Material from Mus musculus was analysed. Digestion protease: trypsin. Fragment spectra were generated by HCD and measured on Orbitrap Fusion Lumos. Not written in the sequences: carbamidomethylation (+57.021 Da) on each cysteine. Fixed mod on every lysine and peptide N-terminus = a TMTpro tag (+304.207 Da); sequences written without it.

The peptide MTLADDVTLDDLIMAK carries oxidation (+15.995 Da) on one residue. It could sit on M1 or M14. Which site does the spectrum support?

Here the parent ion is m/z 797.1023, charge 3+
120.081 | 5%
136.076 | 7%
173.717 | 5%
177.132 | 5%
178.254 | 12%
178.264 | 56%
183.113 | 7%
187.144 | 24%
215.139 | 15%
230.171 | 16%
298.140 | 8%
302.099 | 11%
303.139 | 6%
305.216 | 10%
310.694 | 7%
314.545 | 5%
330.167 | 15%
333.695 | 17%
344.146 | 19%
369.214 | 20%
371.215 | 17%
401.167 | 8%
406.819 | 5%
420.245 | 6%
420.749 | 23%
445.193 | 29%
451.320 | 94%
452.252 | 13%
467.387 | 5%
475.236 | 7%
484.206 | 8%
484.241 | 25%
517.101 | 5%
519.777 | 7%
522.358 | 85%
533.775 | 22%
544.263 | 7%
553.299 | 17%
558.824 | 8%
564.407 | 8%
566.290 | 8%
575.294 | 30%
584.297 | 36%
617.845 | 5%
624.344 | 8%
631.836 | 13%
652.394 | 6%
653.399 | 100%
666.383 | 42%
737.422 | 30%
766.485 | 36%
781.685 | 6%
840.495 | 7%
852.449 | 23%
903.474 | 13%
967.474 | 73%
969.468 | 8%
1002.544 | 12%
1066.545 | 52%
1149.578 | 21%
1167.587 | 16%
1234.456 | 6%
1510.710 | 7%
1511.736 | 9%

The peptide is M(ox)TLADDVTLDDLIMAK; the site is M1. The fragment evidence, y3 at 653.399, b6 at 967.474 and b7 at 1066.545, agrees with M1 but not with M14.

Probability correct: 99%
Peak labels: internal TL-CO = 187.144 | internal TL = 215.139 | internal ADD = 302.099 | cleaved tag = 305.216 | internal TLD = 330.167 | internal LDD = 344.146 | internal ADDV = 401.167 | internal TLDD = 445.193 | y1 = 451.320 | b1 = 452.252 | y2 = 522.358 | b2 = 553.299 | y3 = 653.399 | b3 = 666.383 | b4 = 737.422 | y4 = 766.485 | b5 = 852.449 | b6-CH4SO = 903.474 | b6 = 967.474 | b7-CH4SO = 1002.544 | b7 = 1066.545 | b8-H2O = 1149.578 | b8 = 1167.587